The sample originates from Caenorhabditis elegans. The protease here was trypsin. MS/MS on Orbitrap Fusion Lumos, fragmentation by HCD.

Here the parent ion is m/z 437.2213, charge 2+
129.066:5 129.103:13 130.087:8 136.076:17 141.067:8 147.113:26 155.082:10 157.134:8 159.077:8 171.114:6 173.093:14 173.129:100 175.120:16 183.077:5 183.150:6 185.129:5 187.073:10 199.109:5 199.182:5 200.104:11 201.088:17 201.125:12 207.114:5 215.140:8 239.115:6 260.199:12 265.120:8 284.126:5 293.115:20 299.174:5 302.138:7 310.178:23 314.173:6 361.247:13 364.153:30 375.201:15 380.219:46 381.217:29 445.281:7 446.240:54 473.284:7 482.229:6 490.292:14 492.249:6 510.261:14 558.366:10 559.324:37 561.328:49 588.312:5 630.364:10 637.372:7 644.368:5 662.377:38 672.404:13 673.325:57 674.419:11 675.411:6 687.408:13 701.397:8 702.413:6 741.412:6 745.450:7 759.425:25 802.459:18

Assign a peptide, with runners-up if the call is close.
1. SLYEAYK | 98%

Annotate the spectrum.
* 147.113 = y1
* 310.178 = y2
* 381.217 = y3
* 510.261 = y4
* 673.325 = y5
* 201.125 = b2
* 129.103 = y1-H2O
* 130.087 = y1-NH3
* 492.249 = y4-H2O
* 173.129 = a2
* 364.153 = internal-YEA
* 136.076 = Imm-Y
Likely also present: EALLAAER (2+), giving y1 175.120, b2 201.088, b3 314.173, y3 375.201, y4 446.240, y5 559.324